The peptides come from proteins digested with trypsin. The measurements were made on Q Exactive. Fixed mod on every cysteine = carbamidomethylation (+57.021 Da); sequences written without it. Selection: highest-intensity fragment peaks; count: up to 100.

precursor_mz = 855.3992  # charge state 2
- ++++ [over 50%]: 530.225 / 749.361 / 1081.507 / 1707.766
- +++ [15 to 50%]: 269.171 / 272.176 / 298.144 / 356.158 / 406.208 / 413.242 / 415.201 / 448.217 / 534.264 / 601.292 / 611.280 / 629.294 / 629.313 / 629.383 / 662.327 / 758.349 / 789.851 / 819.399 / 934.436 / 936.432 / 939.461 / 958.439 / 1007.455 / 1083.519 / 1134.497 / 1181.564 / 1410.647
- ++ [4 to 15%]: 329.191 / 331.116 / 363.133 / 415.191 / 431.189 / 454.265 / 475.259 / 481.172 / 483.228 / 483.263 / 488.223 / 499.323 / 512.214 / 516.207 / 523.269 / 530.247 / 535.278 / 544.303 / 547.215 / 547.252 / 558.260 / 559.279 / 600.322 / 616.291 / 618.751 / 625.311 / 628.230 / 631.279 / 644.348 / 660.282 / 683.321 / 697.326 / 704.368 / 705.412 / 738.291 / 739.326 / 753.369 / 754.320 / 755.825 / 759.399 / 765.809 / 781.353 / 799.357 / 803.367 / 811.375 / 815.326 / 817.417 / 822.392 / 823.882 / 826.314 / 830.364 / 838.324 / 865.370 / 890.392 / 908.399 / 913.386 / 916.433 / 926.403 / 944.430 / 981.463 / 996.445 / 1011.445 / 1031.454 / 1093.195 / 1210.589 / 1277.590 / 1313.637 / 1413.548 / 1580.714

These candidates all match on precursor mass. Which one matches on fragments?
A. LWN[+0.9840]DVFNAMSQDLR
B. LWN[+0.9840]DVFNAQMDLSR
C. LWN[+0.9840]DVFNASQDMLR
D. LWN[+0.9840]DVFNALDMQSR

C

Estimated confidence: confident, 98%
Marked peaks:
272.176: a2
415.201: b3
512.214: b4-H2O
516.207: WN[+0.9840]DV internal
530.225: b4
534.264: y4
611.280: b5-H2O
629.294: b5
662.327: y5
749.361: y6
758.349: b6-H2O
789.851: y13-H2O++
803.367: y7-NH3
890.392: b7
916.433: y8-H2O
934.436: y8
944.430: b8-NH3
1031.454: b9-NH3
1081.507: y9
1277.590: y11-H2O
1410.647: y12